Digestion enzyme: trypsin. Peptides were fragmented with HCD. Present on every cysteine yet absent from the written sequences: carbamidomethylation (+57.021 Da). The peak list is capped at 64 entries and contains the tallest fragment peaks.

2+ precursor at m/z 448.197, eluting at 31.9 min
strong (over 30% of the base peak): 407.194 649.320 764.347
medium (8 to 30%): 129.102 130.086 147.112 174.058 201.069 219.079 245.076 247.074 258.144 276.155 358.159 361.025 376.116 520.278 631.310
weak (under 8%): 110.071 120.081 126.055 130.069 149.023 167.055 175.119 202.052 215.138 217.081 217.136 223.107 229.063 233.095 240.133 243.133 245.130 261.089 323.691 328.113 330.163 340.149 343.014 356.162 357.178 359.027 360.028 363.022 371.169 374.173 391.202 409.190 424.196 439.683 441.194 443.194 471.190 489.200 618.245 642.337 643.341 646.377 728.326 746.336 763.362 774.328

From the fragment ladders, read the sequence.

Since the precursor at m/z 448.197 has charge 2+, its neutral mass is 894.379 Da.

y series, C-terminal residue first, counted from water plus a proton (19.018):
y1 147.112: +128.094 = K
y2 276.155: +129.043 = E
y3 407.194: +131.039 = M
y4 520.278: +113.084 = L/I
y5 649.320: +129.042 = E
y6 764.347: +115.027 = maybe D
Taking the last y ion from MH+ leaves 131.04 = M

With a proton (1.007) as the starting point, the b ladder from the N-terminus reads:
b2 247.074: +246.067 = a gap (could be D + M, in either order)
b3 376.116: +129.042 = E
b4 489.200: +113.084 = L/I
MH+ less water exceeds the last b ion by 388.18, corresponding to a stretch that the mass alone does not identify

These singly charged ions give only part of the sequence: M[115.027]ELMEK. I and L are not distinguished.

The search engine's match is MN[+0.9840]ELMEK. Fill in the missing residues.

N[+0.9840] accounts for the 115.027 gap (calc. 115.027).
Calculated mass 894.383 Da; observed 894.379 Da.

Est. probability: 99%
Assigned peaks:
129.102	y1-H2O
130.086	y1-NH3
147.112	y1
215.138	internal EL-CO
217.081	internal N[+0.9840]E-CO
217.136	internal LM-CO
219.079	a2
229.063	b2-H2O
233.095	internal ME-CO
243.133	internal EL
245.076	internal N[+0.9840]E
245.130	internal LM
247.074	b2
258.144	y2-H2O
261.089	internal ME
276.155	y2
340.149	internal N[+0.9840]EL-H2O
356.162	internal ELM-H2O
358.159	internal N[+0.9840]EL
374.173	internal ELM
376.116	b3
407.194	y3
439.683	precursor-NH3++
471.190	b4-H2O
489.200	b4
520.278	y4
631.310	y5-H2O
649.320	y5
746.336	y6-H2O
764.347	y6